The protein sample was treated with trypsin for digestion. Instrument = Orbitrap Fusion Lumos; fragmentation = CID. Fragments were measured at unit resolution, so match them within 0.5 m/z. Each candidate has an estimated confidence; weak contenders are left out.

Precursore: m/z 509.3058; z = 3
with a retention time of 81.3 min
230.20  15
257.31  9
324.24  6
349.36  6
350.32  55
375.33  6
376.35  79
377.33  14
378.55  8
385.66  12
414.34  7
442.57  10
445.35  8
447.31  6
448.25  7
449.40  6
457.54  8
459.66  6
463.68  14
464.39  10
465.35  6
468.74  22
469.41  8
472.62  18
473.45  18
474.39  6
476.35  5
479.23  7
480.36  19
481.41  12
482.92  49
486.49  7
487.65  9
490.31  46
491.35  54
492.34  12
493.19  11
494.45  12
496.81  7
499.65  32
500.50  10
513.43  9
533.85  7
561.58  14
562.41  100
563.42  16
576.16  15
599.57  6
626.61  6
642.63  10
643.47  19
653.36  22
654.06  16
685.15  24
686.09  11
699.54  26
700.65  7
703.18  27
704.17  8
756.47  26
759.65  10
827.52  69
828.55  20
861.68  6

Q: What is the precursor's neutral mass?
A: M = (m/z − 1.00728) × 3 = 1524.896 Da.

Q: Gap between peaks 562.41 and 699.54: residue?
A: A residue mass of 137.06, that of histidine (H), matches the observed gap of 137.13.

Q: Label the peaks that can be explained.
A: 376.35 (y1), 562.41 (y2), 699.54 (y3), 350.32 (y3++), 442.57 (y5++), 599.57 (y8++), 643.47 (b4), 756.47 (b5), 827.52 (b6), 414.34 (b6++), 482.92 (b7++), 576.16 (b8++), 377.33 (y1 isotope), 563.42 (y2 isotope), 700.65 (y3 isotope), 828.55 (b6 isotope)

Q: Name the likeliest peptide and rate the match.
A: [+229.1629]-VAGWLAHWK[+229.1629] [very high, 99%]

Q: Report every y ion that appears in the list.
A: y1, y2, y3, y5 and y8.

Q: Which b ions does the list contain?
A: b4, b5, b6, b7 and b8.

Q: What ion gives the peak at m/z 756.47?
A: It is b5 at m/z 756.47: the first 5 residues (VAGWL), charge 1+.

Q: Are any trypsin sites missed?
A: It has none.